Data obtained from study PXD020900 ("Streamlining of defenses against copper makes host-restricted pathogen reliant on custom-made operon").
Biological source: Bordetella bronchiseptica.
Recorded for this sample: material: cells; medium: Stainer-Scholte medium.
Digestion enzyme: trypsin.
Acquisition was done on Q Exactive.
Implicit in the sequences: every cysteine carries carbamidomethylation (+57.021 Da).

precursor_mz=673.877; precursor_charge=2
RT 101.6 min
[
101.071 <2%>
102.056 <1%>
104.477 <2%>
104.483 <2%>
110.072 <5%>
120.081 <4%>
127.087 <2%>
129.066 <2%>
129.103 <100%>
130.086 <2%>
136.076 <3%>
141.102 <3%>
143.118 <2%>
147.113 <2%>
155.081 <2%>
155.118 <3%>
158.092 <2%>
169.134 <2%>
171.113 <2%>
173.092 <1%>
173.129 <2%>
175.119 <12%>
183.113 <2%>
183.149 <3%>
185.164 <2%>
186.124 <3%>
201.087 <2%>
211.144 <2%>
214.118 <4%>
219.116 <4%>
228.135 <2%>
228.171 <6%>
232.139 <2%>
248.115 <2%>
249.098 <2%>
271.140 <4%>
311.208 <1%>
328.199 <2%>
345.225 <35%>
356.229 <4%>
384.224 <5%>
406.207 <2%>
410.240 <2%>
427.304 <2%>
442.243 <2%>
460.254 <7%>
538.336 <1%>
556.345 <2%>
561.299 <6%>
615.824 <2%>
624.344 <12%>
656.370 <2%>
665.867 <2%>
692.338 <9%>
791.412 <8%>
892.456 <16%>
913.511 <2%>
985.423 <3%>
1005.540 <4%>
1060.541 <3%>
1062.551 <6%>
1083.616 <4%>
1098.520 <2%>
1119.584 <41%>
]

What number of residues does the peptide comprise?
It contains 13 residues.

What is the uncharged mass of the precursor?
1345.739 Da, which is the difference m/z − 1.00728 multiplied by 2.

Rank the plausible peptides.
  VKGGLTVMTN(+0.98)GIR (very high)

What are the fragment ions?
143.12 = internal-GL-28 | 158.09 = y(1)-17 | 171.11 = internal-GL | 175.12 = y(1) | 186.12 = internal-KG | 211.14 = b(2)-17 | 228.14 = internal-GGL | 228.17 = b(2) | 328.20 = y(3)-17 | 345.23 = y(3) | 356.23 = internal-KGGL | 442.24 = y(4)-18 | 460.25 = y(4) | 538.34 = b(6)-18 | 556.35 = b(6) | 561.30 = y(5) | 615.82 = y(12)-17^2 | 624.34 = y(12)^2 | 692.34 = y(6) | 791.41 = y(7) | 892.46 = y(8) | 1005.54 = y(9) | 1119.58 = y(11)

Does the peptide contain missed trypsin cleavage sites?
The enzyme failed to cut after K2, giving a count of 1.

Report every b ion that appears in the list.
b2 and b6.